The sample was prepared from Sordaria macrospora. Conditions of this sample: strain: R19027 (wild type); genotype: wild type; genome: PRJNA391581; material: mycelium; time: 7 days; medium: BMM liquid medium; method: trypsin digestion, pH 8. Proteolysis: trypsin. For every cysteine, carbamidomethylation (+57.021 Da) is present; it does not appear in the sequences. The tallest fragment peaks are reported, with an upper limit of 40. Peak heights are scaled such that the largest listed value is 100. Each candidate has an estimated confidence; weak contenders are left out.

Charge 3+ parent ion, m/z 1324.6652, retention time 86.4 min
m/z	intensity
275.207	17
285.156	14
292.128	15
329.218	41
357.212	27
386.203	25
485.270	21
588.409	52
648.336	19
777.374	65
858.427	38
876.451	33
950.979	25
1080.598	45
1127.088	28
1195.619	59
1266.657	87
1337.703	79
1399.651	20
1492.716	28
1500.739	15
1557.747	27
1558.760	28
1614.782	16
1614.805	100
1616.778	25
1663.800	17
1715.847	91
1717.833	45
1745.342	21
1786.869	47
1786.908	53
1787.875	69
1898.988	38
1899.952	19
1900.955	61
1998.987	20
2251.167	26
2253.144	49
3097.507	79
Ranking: {"VTGVQYEVNGESQTLDGPVVLATGGYAADFTEDSLLKK": "90%"}
Elemental formula: C175H275N43O62; Calculated monoisotopic mass: 3970.9688 Da; Mass error: +1.3 ppm; Matched intensity: 64%; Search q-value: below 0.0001; From protein: fumarate reductase (NADH) (SMACR_05782, A0A8S8ZKZ3); Neutral mass: 3970.974 Da
Fragment ions: 275.207 y2, 588.409 y5, 1080.598 y9, 1195.619 y10, 1266.657 y11, 1337.703 y12, 1500.739 y13, 1614.805 y15, 1715.847 y16, 858.427 y16 2+, 1786.869 y17, 1899.952 y18, 357.212 b4, 485.270 b5, 648.336 b6, 777.374 b7, 876.451 b8, 1492.716 b14, 329.218 a4, 285.156 int GVQ, 292.128 int QY, 386.203 int TGVQ, 1787.875 y17 M+1